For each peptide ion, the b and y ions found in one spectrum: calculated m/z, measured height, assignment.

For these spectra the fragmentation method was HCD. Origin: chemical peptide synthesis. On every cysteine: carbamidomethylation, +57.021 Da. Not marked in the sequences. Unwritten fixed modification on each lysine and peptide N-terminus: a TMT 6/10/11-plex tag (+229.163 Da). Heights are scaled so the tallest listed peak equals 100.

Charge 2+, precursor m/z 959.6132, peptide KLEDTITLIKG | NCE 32
(433.297, 90) (y2)
(523.318, 6) (b5(2+))
(546.381, 46) (y3)
(579.860, 7) (b6(2+))
(587.428, 69) (b1)
(630.384, 31) (b7(2+))
(659.465, 27) (y4)
(686.926, 27) (b8(2+))
(743.468, 10) (b9(2+))
(760.513, 36) (y5)
(829.555, 24) (b3)
(873.597, 13) (y6)
(922.097, 100) (b10(2+))
(944.582, 100) (b4)
(974.645, 60) (y7)
(1045.629, 16) (b5)
(1089.672, 13) (y8)
(1158.714, 19) (b6)
(1218.714, 14) (y9)
(1259.761, 20) (b7)
(1331.798, 20) (y10)
(1372.845, 21) (b8)
(1485.929, 23) (b9)

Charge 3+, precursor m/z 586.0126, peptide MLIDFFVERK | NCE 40
(266.692, 17) (y2(2+))
(331.213, 4) (y3(2+))
(361.211, 34) (b1)
(376.276, 39) (y1)
(380.748, 3) (y4(2+))
(454.282, 4) (y5(2+))
(474.295, 40) (b2)
(527.816, 68) (y6(2+))
(532.377, 4) (y2)
(585.329, 4) (y7(2+))
(587.379, 16) (b3)
(641.871, 7) (y8(2+))
(661.419, 3) (y3)
(690.881, 2) (b9(2+))
(698.414, 17) (y9(2+))
(702.406, 100) (b4)
(760.488, 3) (y4)
(849.474, 35) (b5)
(907.556, 5) (y5)
(996.543, 16) (b6)
(1054.625, 10) (y6)
(1095.611, 3) (b7)
(1169.652, 15) (y7)
(1224.654, 6) (b8)
(1282.736, 5) (y8)

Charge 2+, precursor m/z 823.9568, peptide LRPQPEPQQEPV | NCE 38
(118.086, 6) (y1)
(215.139, 100) (y2)
(343.254, 4) (b1)
(475.785, 26) (b6(2+))
(499.355, 11) (b2)
(524.311, 13) (b7(2+))
(588.340, 38) (b8(2+))
(652.370, 63) (b9(2+))
(697.352, 4) (y6)
(716.891, 60) (b10(2+))
(724.467, 11) (b4)
(765.417, 6) (b11(2+))
(950.562, 33) (b6)
(1047.615, 2) (b7)
(1175.673, 13) (b8)
(1303.732, 8) (b9)
(1432.775, 13) (b10)

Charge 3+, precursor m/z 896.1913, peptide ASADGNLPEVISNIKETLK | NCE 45
(301.207, 24) (b1)
(376.276, 39) (y1)
(388.239, 24) (b2)
(459.276, 15) (b3)
(489.360, 13) (y2)
(574.303, 60) (b4)
(590.407, 18) (y3)
(631.325, 22) (b5)
(695.937, 3) (y8(2+))
(719.450, 15) (y4)
(745.368, 100) (b6)
(858.452, 42) (b7)
(915.061, 4) (y12(2+))
(1076.708, 9) (y5)
(1084.547, 19) (b9)
(1183.616, 8) (b10)
(1189.792, 4) (y6)
(1303.835, 3) (y7)
(1390.867, 4) (y8)

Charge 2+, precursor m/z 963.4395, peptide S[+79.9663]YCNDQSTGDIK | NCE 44
(376.276, 90) (y1)
(397.169, 16) (b1)
(489.360, 100) (y2)
(604.387, 9) (y3)
(661.408, 16) (y4)
(762.456, 8) (y5)
(849.488, 7) (y6)
(977.547, 3) (y7)

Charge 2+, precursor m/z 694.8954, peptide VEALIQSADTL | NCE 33
(132.102, 4) (y1)
(233.150, 26) (y2)
(329.239, 4) (b1)
(348.177, 3) (y3)
(458.281, 7) (b2)
(506.246, 2) (y5)
(529.318, 20) (b3)
(634.304, 2) (y6)
(642.402, 100) (b4)
(755.486, 87) (b5)
(883.545, 39) (b6)
(970.577, 14) (b7)
(1041.614, 8) (b8)
(1156.641, 14) (b9)

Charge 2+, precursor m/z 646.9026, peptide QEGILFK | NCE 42
(358.229, 100) (b1)
(376.276, 94) (y1)
(487.271, 57) (b2)
(523.344, 62) (y2)
(544.293, 89) (b3)
(636.428, 43) (y3)
(657.377, 64) (b4)
(749.512, 6) (y4)
(770.461, 32) (b5)
(806.534, 17) (y5)
(917.529, 9) (b6)
(935.576, 15) (y6)

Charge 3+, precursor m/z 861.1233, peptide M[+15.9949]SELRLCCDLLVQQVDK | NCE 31
(376.276, 100) (y1)
(491.303, 40) (y2)
(590.371, 40) (y3)
(705.823, 80) (b9(2+))
(718.430, 40) (y4)
(762.365, 20) (b10(2+))
(818.907, 60) (b11(2+))
(846.488, 80) (y5)
(868.441, 60) (b12(2+))
(932.470, 40) (b13(2+))
(945.557, 40) (y6)
(995.045, 40) (y14(2+))
(996.499, 20) (b14(2+))
(1046.034, 20) (b15(2+))
(1103.082, 20) (y16(2+))
(1103.547, 60) (b16(2+))
(1171.725, 60) (y8)

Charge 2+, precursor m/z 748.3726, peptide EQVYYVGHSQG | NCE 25
(291.130, 12) (y3)
(359.213, 9) (b1)
(428.189, 19) (y4)
(485.210, 42) (y5)
(584.279, 9) (y6)
(586.340, 16) (b3)
(603.311, 92) (b8(2+))
(646.827, 100) (b9(2+))
(710.857, 62) (b10(2+))
(912.466, 37) (b5)
(1011.535, 57) (b6)
(1068.556, 42) (b7)
(1205.615, 9) (b8)

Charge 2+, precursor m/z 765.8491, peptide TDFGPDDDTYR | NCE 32
(175.119, 40) (y1)
(331.218, 19) (b1)
(338.182, 9) (y2)
(439.230, 99) (y3)
(446.245, 100) (b2)
(554.257, 60) (y4)
(593.313, 28) (b3)
(650.335, 35) (b4)
(669.284, 54) (y5)
(747.387, 1) (b5)
(784.311, 2) (y6)
(862.414, 46) (b6)
(881.364, 11) (y7)
(938.385, 23) (y8)
(977.441, 41) (b7)
(1085.453, 77) (y9)
(1092.468, 64) (b8)
(1193.516, 15) (b9)
(1200.480, 17) (y10)
(1356.579, 12) (b10)